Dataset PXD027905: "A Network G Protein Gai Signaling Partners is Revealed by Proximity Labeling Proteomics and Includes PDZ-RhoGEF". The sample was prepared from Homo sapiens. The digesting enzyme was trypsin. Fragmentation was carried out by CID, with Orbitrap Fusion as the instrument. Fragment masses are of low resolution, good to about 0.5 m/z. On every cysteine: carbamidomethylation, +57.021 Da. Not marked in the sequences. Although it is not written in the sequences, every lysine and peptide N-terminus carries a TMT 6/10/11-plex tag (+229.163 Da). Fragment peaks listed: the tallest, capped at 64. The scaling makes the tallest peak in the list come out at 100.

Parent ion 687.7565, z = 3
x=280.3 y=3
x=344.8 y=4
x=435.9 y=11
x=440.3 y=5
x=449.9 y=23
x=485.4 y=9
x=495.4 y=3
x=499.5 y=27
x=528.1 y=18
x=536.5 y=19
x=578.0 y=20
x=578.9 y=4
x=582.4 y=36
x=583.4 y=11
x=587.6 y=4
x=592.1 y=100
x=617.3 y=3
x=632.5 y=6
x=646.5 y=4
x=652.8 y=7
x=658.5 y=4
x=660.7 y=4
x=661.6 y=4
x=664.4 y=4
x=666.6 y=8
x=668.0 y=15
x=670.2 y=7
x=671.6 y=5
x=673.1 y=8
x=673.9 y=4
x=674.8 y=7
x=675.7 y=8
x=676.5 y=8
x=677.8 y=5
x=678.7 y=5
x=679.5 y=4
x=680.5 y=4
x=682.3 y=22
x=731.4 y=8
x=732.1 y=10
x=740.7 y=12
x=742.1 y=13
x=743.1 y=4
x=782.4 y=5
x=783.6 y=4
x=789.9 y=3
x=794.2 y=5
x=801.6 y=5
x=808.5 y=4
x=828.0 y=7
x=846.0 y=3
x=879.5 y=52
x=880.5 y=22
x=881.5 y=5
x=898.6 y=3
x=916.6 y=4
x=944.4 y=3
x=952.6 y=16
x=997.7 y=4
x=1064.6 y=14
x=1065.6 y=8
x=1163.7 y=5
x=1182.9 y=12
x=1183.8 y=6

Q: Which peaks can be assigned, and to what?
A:
485.4: y5
582.4: y6
782.4: y8
879.5: y9
440.3: y9++
1064.6: y11
1163.7: y12
587.6: b1
344.8: b2++
898.6: b4
449.9: b4++
997.7: b5
499.5: b5++
528.1: b6++
1182.9: b7
592.1: b7++
740.7: b10++
846.0: b13++
671.6: b2-NH3
583.4: y6 13C
880.5: y9 13C
1065.6: y11 13C
1183.8: b7 13C

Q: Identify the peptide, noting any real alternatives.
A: KTPIVGQPSIPGGPVR
Confidence: 99%

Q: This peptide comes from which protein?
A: Alpha-2-HS-glycoprotein (AHSG, P12763, Bos taurus), residues 333 to 348.